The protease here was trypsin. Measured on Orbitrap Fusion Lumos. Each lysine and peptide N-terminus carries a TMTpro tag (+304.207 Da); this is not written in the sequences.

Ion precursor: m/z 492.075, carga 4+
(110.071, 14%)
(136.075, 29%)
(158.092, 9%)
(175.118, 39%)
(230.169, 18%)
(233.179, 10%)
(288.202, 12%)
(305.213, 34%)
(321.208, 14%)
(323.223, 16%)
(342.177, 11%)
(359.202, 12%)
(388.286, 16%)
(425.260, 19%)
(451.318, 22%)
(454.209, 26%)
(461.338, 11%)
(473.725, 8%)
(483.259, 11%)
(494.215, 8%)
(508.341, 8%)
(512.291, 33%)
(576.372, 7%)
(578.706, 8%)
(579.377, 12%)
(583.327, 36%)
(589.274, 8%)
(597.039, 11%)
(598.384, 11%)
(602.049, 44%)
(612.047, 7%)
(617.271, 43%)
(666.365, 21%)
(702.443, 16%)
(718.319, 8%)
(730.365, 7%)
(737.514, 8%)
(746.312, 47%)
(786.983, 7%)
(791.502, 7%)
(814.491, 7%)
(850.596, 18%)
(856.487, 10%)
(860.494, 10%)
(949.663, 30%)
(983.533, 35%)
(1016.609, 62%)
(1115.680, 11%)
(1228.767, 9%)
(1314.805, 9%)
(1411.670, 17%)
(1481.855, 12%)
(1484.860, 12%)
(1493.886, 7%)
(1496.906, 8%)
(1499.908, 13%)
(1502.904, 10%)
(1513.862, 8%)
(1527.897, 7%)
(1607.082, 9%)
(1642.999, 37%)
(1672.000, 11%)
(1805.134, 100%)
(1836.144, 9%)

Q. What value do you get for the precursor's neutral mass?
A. 1964.271 Da, which is the difference m/z − 1.00728 multiplied by 4.

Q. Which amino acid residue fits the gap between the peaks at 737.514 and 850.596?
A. The two peaks differ by 113.082; this matches leucine or isoleucine (L/I), residue mass 113.084.

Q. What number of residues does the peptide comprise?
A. Residue count: 9.

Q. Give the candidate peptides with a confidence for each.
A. KIVPQKPSR
Posterior probability: 0.99

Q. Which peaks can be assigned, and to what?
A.
m/z 158.092: y1-17
m/z 175.118: y1
m/z 305.213: intact tag
m/z 342.177: y3-17
m/z 359.202: y3
m/z 579.377: b5-17^2
m/z 737.514: b1
m/z 791.502: y4
m/z 850.596: b2
m/z 949.663: b3
m/z 1016.609: y6
m/z 1115.680: y7
m/z 1228.767: y8
m/z 1607.082: b6

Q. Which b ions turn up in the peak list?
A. b1, b2, b3 and b6.

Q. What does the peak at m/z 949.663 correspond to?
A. Peak at m/z 949.663, assigned b3: the first 3 residues (KIV), charge 1+.

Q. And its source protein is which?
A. Titin (Ttn, A2ASS6), residues 10098 to 10106.

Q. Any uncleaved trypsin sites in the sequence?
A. The enzyme failed to cut after K1, giving a count of 1.